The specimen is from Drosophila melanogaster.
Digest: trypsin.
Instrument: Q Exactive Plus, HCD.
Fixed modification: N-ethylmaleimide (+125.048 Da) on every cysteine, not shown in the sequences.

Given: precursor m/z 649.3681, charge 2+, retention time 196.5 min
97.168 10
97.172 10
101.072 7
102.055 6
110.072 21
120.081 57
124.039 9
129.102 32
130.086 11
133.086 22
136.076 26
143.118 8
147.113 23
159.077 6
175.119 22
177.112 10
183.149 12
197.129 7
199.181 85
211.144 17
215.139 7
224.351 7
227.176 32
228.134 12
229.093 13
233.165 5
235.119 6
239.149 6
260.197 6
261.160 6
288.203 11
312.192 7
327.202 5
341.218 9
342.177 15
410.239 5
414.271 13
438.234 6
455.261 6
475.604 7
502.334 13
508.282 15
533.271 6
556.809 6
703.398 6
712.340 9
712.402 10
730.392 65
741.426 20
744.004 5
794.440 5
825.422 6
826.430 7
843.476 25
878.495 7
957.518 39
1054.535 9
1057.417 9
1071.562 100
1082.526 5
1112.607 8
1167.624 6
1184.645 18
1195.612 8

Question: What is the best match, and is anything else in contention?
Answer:
* ILNNLCTLLR [99%]

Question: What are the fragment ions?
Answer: 1071.56 [y8], 199.18 [a2], 730.39 [y5], 957.52 [y7], 227.18 [b2], 843.48 [y6], 175.12 [y1], 1184.65 [y9], 342.18 [int(LNN)], 229.09 [int(NN)], 502.33 [y4], 228.13 [int(LN)], 288.20 [y2], 1054.54 [y8-NH3], 341.22 [b3], 215.14 [int(TL)], 197.13 [int(TL-H2O)], 438.23 [b4-NH3], 455.26 [b4], 1167.62 [y9-NH3]